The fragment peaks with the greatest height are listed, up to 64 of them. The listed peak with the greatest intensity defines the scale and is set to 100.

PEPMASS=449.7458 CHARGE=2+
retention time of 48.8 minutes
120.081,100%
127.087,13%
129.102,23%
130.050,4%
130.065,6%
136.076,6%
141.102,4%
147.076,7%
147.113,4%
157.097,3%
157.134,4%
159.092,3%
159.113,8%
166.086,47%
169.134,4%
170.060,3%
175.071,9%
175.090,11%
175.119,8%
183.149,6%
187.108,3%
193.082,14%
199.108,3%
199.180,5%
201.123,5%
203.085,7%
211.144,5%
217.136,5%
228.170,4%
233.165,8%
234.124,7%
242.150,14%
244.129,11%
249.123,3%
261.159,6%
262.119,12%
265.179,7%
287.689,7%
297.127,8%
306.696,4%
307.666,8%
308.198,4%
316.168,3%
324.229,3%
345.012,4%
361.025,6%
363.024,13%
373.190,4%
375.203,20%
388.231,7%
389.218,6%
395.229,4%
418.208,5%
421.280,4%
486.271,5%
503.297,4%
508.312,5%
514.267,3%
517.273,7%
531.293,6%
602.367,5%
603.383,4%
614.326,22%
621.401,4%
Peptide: VKNFLMF
Assignment confidence: more likely than not, 80%
Other candidates: something else [less likely, 20%]
Neutral mass: 897.477 Da
Annotation: 120.08 imm(F); 166.09 y1; 211.14 b2-17; 228.17 b2; 297.13 y2; 375.20 int(NFL); 503.30 int(KNFL); 602.37 b5

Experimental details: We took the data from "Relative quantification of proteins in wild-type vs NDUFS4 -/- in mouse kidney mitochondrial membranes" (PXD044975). In terms of species, the sample is from Mus musculus. Sample details: material: kidney mitochondrial membranes; genotype: wild type; health: healthy; time: age 4-5 weeks. The enzyme used for digestion was trypsin. MS instrument: Q Exactive HF | fragmentation: HCD.